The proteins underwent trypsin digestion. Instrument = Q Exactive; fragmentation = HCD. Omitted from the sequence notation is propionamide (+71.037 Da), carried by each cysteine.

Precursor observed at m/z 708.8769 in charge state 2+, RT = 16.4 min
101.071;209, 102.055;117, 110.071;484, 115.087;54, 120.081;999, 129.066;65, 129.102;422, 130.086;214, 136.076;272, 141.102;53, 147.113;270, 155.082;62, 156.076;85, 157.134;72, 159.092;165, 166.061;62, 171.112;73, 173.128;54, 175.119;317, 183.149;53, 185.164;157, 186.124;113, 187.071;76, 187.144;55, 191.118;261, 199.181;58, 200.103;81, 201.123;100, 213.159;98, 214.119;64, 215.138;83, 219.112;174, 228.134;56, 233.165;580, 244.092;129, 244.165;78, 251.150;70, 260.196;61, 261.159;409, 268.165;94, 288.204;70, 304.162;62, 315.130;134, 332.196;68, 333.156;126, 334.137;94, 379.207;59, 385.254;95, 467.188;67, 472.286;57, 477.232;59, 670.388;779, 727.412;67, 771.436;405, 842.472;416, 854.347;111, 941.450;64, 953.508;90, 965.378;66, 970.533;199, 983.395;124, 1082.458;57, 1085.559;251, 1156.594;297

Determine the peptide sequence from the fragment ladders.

Precursor at m/z 708.8769 and 2+, hence neutral mass 1415.739 Da.

y ions, from the C-terminus, starting at water plus a proton (19.018):
y1 175.119: +156.101 = R
y2 288.204: +113.085 = L/I
y3 385.254: +97.050 = P
y4 472.286: +87.032 = S
y6 670.388: +198.102 = possibly P + T (order not shown)
y7 771.436: +101.048 = T
y8 842.472: +71.036 = A
y9 970.533: +128.061 = Q
y10 1085.559: +115.026 = D
y11 1156.594: +71.035 = A
Difference between MH+ and the last y ion: 260.15 = possibly F + L/I (order not shown)

b series, read from the N-terminus, starting from a proton (1.007):
b2 261.159: +260.152 = possibly F + L/I (order not shown)
b3 332.196: +71.037 = A

These singly charged ions give only part of the sequence: {260.152}ADQAT{198.102}SPLR. I and L are not distinguished.

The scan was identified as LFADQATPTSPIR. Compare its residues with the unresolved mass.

Gap 260.152 -> LF (260.152)
Gap 198.102 -> PT (198.100)
The whole peptide comes to 1415.741 Da, against 1415.739 measured.

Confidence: 99%
Fragment matches:
imm(Q)	101.071
imm(F)	120.081
y1	175.119
int(AD)	187.071
int(FA-CO)	191.118
int(QA)	200.103
int(FA)	219.112
a2	233.165
int(DQ)	244.092
b2	261.159
y2	288.204
int(ADQ)	315.130
b3	332.196
int(FAD)	334.137
y3	385.254
y4	472.286
y6	670.388
y7	771.436
y8	842.472
y9-NH3	953.508
y9	970.533
y10	1085.559
y11	1156.594